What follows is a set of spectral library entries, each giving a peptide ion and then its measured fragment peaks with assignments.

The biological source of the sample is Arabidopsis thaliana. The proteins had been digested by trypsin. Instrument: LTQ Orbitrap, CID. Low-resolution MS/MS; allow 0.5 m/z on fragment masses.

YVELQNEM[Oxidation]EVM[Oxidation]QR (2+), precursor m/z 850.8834
[
[263.06,5] "b2"
[303.25,11] "y2"
[353.22,3]
[386.20,24]
[392.08,16] "b3"
[433.28,6]
[450.18,91] "y3"
[451.23,7] "y3+i"
[477.29,5]
[485.36,7]
[505.15,14] "b4"
[506.30,3] "b4+i"
[549.22,32] "y4"
[550.29,4] "y4+i"
[589.91,8] "y9-H2O²⁺"
[596.26,5]
[598.83,6]
[614.38,4]
[615.25,4] "b5-H2O"
[633.19,17] "b5"
[634.33,3] "b5+i"
[646.66,7]
[655.41,39] "y10²⁺"
[660.28,4] "y5-H2O"
[678.26,37] "y5"
[679.27,6] "y5+i"
[687.99,3]
[697.38,8]
[701.64,3]
[702.50,7]
[711.03,13]
[711.77,4]
[719.79,26] "y11²⁺"
[720.46,6]
[729.55,3]
[730.32,9] "b6-NH3"
[731.22,5] "b6-NH3+i"
[743.16,4]
[744.26,3]
[760.67,3]
[761.35,38]
[762.41,5]
[778.15,3]
[787.16,3]
[826.42,3]
[833.68,20]
[841.79,22] "p-H2O²⁺"
[842.47,23]
[859.26,9] "b7-NH3"
[860.33,4] "b7-NH3+i"
[872.26,4]
[876.35,12] "b7"
[877.37,3] "b7+i"
[890.28,4]
[936.35,5] "y7-H2O"
[954.27,37] "y7"
[955.36,7] "y7+i"
[971.29,6]
[972.27,4]
[989.34,3]
[1004.44,8]
[1005.29,4]
[1006.31,8] "b8-NH3"
[1007.42,3] "b8-NH3+i"
[1023.34,11] "b8"
[1024.28,3] "b8+i"
[1050.51,5]
[1051.46,6]
[1068.37,100] "y8"
[1069.51,23] "y8+i"
[1132.40,5]
[1134.62,3]
[1135.34,8] "b9-NH3"
[1136.38,4] "b9-NH3+i"
[1152.37,15] "b9"
[1153.46,4] "b9+i"
[1178.62,9]
[1179.44,17] "y9-NH3"
[1180.56,5] "y9-NH3+i"
[1187.44,8]
[1188.41,3]
[1196.42,43] "y9"
[1197.46,12] "y9+i"
[1215.63,3]
[1233.42,8] "b10-H2O"
[1234.39,24] "b10-NH3"
[1235.43,6] "b10-NH3+i"
[1245.64,5]
[1246.62,3]
[1251.42,69] "b10"
[1252.50,23] "b10+i"
[1309.50,35] "y10"
[1310.54,10] "y10+i"
[1381.31,5]
[1398.40,18] "b11"
[1399.43,7] "b11+i"
[1438.61,7] "y11"
[1509.57,3] "b12-NH3"
[1526.58,15] "b12"
[1527.67,6] "b12+i"
]
Estimated confidence: 0.99